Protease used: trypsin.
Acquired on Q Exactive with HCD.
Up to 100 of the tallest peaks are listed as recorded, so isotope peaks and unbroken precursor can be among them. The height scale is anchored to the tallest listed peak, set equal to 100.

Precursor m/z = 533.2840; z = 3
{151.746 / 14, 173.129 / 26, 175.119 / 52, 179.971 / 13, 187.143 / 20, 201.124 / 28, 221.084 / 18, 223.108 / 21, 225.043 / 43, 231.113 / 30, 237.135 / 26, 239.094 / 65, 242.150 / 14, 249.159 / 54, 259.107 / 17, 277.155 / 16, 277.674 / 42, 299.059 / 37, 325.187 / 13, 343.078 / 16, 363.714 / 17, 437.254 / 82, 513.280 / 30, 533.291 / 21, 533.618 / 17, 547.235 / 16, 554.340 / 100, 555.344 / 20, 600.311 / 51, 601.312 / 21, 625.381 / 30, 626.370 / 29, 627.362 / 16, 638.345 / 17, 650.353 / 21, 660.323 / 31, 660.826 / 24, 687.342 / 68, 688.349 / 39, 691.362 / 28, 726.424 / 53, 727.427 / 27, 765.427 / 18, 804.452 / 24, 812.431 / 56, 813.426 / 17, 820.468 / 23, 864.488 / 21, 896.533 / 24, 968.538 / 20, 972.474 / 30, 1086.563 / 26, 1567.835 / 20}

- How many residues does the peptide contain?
  Number of residues: 13.

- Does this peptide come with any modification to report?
  No, none.

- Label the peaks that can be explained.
    175.119 y1 +R
  437.254 y3 +YV
  600.311 y4 +Y
  687.342 y5 +S
  972.474 y8 +ADV
  277.155 b2 +LY
  513.280 b4 +VH
  626.370 b5 +I
  812.431 b7 +AD
  249.159 a2
  601.312 y4 iso1
  688.349 y5 iso1

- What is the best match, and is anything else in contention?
    LYVHIADVSYYVR (prob. 99%)
Probably mixed in: EVDKPVFAYIAGITAPPGKR [z=4] - y5 554.340, y6 625.381, y7 726.424, y9 896.533